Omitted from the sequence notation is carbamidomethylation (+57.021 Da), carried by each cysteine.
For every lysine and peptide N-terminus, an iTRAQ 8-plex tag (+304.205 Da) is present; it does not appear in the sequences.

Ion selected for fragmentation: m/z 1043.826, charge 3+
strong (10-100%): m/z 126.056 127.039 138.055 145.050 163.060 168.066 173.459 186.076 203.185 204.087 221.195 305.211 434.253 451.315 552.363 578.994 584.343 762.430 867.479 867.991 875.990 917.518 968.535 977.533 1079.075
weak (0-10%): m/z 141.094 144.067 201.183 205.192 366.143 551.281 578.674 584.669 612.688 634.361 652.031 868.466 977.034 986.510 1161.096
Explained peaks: 451.315 (y(1)), 552.363 (y(2)), 434.253 (b(1)), 634.361 (b(3)), 762.430 (b(4)), 986.510 (b(6)), 138.055 (ox HexNAc fragment), 144.067 (ox HexNAc fragment), 168.066 (ox HexNAc-2H2O), 186.076 (ox HexNAc-H2O), 204.087 (ox HexNAc), 366.143 (ox HexHexNAc), 652.031 (Y1+++), 875.990 (Y0++), 977.533 (Y1++), 1079.075 (Y2++), 305.211 (tag ion)
Suggested sequence: ESLQSHN[+1378.4757]VTK, probability 90%
PTMs: an N-glycan of composition HexNAc2Hex6 on N7; Calculated mass: 3128.4592 Da; Explained intensity: 60%; From protein: Triadin (TRDN, A0A4X1TLS9); Precursor neutral mass: 3128.456 Da

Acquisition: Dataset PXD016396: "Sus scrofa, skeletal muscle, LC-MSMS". Sample origin: Sus scrofa domesticus. Sample details: run type: fraction series; strain: Duroc x Landrace x Large White crossbred; material: longissimus dorsi skeletal muscle; multiplexed diets: control (1.31% lysine), lysine deficiency (0.83% lysine), lysine rescue, pooled reference; fraction: 10. Digest: trypsin. The instrument was Orbitrap Fusion, and the fragmentation method was HCD.